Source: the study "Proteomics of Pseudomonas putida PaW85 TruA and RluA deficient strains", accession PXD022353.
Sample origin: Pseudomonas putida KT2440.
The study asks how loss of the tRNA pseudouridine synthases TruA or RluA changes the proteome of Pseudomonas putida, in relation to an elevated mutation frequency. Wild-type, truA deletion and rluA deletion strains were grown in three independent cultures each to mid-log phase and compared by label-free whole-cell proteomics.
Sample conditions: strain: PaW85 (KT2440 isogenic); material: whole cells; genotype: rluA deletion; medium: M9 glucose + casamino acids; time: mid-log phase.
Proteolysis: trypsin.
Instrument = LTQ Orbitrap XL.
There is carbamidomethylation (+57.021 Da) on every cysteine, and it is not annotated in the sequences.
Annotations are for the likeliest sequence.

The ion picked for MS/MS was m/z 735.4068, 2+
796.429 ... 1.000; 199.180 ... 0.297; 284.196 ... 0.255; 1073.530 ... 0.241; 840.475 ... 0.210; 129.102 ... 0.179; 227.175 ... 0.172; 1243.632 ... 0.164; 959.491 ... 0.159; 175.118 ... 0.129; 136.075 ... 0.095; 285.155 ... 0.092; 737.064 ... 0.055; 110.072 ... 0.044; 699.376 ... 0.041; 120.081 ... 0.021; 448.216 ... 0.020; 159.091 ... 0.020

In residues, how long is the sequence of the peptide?
Residue count: 14.

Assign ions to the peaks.
175.12 [y1]; 699.38 [y7]; 796.43 [y8]; 959.49 [y9]; 1073.53 [y10]; 1243.63 [y12]; 227.18 [b2]; 284.20 [b3]; 199.18 [a2]; 285.16 [int. GLN]; 448.22 [int. GLNY]; 136.08 [imm Y]

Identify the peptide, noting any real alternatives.
* LIGLNYPGGPEIAR, probability 0.99

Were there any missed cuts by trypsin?
Zero missed sites.

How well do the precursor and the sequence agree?
Compared with the calculated m/z (735.4092), the error amounts to -3.2 ppm.